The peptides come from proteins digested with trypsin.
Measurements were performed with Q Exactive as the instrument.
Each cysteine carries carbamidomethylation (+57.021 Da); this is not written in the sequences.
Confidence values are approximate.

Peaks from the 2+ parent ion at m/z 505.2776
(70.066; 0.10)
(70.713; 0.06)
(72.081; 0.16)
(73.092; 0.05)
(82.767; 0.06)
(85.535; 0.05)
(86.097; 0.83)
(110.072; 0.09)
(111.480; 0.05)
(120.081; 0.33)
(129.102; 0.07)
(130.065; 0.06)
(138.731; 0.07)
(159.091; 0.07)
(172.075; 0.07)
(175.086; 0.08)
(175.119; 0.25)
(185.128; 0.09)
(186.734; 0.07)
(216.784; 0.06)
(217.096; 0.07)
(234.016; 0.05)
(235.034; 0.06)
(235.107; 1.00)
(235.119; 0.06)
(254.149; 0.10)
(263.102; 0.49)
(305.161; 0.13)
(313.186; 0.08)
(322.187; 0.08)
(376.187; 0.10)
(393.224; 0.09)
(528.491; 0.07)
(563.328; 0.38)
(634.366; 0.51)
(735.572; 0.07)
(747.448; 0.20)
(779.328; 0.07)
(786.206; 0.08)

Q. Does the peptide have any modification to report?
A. No, nothing to report.

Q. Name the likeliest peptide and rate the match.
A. DFLAGLAFR
Certainty: very strong

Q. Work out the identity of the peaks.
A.
86.097 → immonium L/I
120.081 → immonium F
175.119 → y1
185.128 → internal-LA
235.107 → a2
263.102 → b2
305.161 → y2-NH3
313.186 → internal-AGLA
322.187 → y2
376.187 → b3
393.224 → y3
563.328 → y5
634.366 → y6
747.448 → y7

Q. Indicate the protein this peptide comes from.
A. Phenylalanine-4-hydroxylase (PAH, A0A671WTF0), residues 262 to 270 (not unique: other genes encoding it, 1).

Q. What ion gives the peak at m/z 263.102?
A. The peak at m/z 263.102 belongs to b2, i.e. the first 2 residues (DF), charge 1+.

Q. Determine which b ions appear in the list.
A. b2 and b3.

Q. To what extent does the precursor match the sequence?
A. m/z (calc) = 505.2769; error = +1.4 ppm.